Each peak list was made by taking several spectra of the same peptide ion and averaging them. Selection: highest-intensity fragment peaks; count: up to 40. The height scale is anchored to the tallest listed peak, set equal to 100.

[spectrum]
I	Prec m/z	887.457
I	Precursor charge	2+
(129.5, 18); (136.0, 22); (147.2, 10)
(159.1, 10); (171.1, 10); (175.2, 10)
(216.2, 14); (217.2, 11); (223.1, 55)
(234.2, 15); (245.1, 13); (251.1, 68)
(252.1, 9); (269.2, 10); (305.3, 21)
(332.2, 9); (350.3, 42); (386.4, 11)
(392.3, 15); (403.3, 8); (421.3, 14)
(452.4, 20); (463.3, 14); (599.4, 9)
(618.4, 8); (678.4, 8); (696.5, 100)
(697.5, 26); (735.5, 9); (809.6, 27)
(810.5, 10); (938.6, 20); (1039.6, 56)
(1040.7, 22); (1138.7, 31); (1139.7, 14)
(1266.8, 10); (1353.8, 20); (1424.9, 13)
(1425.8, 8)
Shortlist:
1) SYVASQVTELPFFASK, probability 99%
Modifications: none | Elemental formula: C83H124N18O25 | Bonds covered: 14 of 15 | Order taken from the database: S1-Y2
Explained peaks: 147.2 [y1]; 216.2 [y2-H2O]; 223.1 [a2]; 234.2 [y2]; 251.1 [b2]; 305.3 [y3]; 332.2 [b3-H2O]; 350.3 [b3]; 403.3 [b4-H2O]; 421.3 [b4]; 452.4 [y4]; 599.4 [y5]; 618.4 [b6-H2O]; 678.4 [y6-H2O]; 696.5 [y6]; 697.5 [y6 M+1]; 735.5 [b7]; 809.6 [y7]; 810.5 [y7 M+1]; 938.6 [y8]; 1039.6 [y9]; 1040.7 [y9 M+1]; 1138.7 [y10]; 1139.7 [y10 M+1]; 1266.8 [y11]; 1353.8 [y12]; 1424.9 [y13]; 1425.8 [y13 M+1]

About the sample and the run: The sample analysed here came from Zea mays. Method used for fragmentation: HCD. Fragments were measured at unit resolution, so match them within 0.5 m/z.